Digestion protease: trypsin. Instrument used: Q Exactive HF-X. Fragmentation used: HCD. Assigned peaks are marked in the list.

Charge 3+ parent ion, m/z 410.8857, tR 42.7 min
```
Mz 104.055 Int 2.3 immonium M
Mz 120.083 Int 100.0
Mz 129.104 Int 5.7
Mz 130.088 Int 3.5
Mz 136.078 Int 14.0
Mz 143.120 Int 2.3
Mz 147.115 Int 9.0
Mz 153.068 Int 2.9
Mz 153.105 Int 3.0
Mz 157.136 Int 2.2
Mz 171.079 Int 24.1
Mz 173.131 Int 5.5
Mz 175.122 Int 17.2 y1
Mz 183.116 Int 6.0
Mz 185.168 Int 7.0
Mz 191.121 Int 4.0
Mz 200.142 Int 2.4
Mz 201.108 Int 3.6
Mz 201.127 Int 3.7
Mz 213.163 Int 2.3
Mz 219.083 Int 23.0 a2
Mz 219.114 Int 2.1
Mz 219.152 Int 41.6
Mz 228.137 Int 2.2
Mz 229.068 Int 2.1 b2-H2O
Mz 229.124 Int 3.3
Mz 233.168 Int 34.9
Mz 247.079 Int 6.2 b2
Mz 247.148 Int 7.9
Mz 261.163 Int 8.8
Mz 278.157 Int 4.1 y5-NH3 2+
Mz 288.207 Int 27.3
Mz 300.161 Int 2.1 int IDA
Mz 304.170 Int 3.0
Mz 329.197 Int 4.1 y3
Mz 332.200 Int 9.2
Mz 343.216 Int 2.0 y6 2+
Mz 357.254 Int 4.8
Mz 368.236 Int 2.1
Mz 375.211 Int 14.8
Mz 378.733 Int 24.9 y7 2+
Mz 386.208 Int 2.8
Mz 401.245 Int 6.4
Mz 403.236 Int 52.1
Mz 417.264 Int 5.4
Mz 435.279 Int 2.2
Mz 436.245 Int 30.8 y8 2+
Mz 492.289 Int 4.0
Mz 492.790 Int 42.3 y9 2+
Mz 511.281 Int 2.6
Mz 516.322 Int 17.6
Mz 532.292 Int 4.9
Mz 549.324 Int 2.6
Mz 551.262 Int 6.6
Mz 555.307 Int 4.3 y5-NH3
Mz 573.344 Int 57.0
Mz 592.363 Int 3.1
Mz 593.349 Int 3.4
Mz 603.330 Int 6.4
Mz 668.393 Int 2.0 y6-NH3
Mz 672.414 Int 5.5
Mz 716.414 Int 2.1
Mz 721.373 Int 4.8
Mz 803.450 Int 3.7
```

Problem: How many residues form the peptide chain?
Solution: Peptide length = 11 residues.

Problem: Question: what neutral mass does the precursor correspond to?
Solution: Applying (m/z − 1.00728) × 3 yields 1229.635 Da.

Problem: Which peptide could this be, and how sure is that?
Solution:
- DMIDALSRPGR, probability 0.99
Likely interfering peptide: FVGIIDR/2 at m/z 410.25, with b2 247.148, b3 304.170, y3 403.236, y4 516.322, y5 573.344, y6 672.414